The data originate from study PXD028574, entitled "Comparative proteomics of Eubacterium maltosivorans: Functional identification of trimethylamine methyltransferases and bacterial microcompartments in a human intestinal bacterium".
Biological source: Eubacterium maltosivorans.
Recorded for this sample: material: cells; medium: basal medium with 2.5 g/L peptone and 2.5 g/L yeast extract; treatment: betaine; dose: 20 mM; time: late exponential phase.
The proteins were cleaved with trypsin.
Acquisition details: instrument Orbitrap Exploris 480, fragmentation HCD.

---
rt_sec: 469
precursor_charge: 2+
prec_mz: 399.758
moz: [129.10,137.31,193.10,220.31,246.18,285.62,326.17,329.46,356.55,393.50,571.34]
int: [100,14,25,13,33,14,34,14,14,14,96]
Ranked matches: {"KVPLDVK": "good"}
Modified residues: none
Chemical formula: C37H67N9O10
Intensity explained: 71%
Backbone bonds with an ion: 2 of 6
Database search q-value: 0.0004
Observed mass: 797.501 Da
Stretches of unproven order: K1-V2, P3-D5, V6-K7
Explained peaks: y2 246.18, y5 571.34, y1-H2O 129.10, internal PLD 326.17